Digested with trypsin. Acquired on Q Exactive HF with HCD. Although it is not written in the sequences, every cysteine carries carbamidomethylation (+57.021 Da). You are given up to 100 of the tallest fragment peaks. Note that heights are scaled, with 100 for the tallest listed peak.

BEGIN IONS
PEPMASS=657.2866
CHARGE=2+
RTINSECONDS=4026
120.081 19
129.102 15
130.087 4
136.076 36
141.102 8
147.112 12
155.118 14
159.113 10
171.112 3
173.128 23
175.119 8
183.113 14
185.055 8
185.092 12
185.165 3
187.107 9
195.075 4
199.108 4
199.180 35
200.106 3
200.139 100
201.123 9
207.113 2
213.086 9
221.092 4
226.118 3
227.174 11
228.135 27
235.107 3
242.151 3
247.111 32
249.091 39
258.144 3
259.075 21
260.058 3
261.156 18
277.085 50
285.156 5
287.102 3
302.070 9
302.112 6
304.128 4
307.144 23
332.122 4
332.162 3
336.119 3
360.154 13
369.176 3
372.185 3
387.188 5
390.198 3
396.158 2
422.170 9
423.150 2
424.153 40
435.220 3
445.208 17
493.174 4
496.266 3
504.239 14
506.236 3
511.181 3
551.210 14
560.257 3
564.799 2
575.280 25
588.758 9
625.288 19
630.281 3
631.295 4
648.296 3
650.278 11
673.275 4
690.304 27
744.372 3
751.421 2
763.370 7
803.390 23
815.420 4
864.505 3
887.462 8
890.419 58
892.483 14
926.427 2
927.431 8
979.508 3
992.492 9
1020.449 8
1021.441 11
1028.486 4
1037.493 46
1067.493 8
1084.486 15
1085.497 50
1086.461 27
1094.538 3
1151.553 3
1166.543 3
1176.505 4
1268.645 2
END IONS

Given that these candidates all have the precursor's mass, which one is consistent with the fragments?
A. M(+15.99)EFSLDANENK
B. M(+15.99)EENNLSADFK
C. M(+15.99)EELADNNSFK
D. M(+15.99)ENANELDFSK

Answer: A (M(+15.99)EFSLDANENK). Matched b and y ion counts: 13 for A, 4 for B, 4 for C and 4 for D.

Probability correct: 99%
Assigned peaks: 147.112: y_1, 261.156: y_2, 390.198: y_3, 504.239: y_4, 575.280: y_5, 690.304: y_6, 803.390: y_7, 890.419: y_8, 1037.493: y_9, 1166.543: y_10, 277.085: b_2, 424.153: b_3, 511.181: b_4, 129.102: y_1-H2O, 130.087: y_1-NH3, 372.185: y_3-H2O, 673.275: y_6-NH3, 1020.449: y_9-NH3, 213.086: b_2-CH4SO, 259.075: b_2-H2O, 360.154: b_3-CH4SO, 493.174: b_4-H2O, 249.091: a_2, 396.158: a_3, 625.288: precursor-CH4SO++, 387.188: internal-SLDA, 120.081: F immonium
Probably co-isolated: NIGTYLVEDCK (2+), giving 228.135: b_2, 285.156: b_3, 307.144: y_2, 422.170: y_3, 551.210: y_4, 650.278: y_5, 763.370: y_6, 926.427: y_7